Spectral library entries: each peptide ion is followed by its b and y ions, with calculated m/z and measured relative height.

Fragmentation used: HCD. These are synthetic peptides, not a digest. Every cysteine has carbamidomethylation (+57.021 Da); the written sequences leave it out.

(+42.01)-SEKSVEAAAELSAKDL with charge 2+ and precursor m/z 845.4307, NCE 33
  130.050;12 = b1
  132.102;1 = y1
  247.129;8 = y2
  259.092;3 = b2
  375.224;100 = y3
  387.187;45 = b3
  422.706;18 = b8++
  446.261;36 = y4
  458.225;36 = b9++
  474.219;56 = b4
  522.746;7 = b10++
  533.293;58 = y5
  573.288;23 = b5
  579.288;2 = b11++
  622.804;3 = b12++
  646.377;32 = y6
  702.330;17 = b6
  716.388;20 = y14++
  773.368;18 = b7
  775.420;20 = y7
  779.883;44 = b15++
  780.909;4 = y15++
  844.405;21 = b8
  846.457;23 = y8
  915.442;18 = b9
  917.494;21 = y9
  988.531;26 = y10
  1044.484;28 = b10
  1117.573;37 = y11
  1157.568;7 = b11
  1216.642;19 = y12
  1244.600;5 = b12
  1303.674;44 = y13
  1315.638;6 = b13
  1431.769;3 = y14

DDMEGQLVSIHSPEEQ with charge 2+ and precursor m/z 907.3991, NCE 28
  147.076;72 = y1
  231.061;43 = b2
  276.119;15 = y2
  362.102;50 = b3
  491.144;36 = b4
  502.214;66 = y4
  548.166;17 = b5
  589.246;38 = y5
  676.224;37 = b6
  726.305;59 = y6
  789.308;40 = b7
  839.389;19 = y7
  888.377;13 = b8
  926.421;100 = y8
  1025.490;53 = y9
  1138.574;31 = y10
  1225.552;6 = b11
  1323.654;15 = y12

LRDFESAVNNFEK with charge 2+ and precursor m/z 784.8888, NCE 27
  147.113;56 = y1
  270.192;18 = b2
  276.155;43 = y2
  385.219;23 = b3
  423.224;26 = y3
  516.759;9 = b9++
  537.267;19 = y4
  573.781;43 = b10++
  647.315;47 = b11++
  651.310;49 = y5
  661.330;48 = b5
  711.836;8 = b12++
  748.362;19 = b6
  750.378;24 = y6
  819.400;51 = b7
  821.415;7 = y7
  908.447;31 = y8
  918.468;100 = b8
  1032.511;55 = b9
  1146.554;63 = b10
  1184.558;16 = y10
  1293.622;52 = b11
  1299.585;23 = y11
  1422.665;67 = b12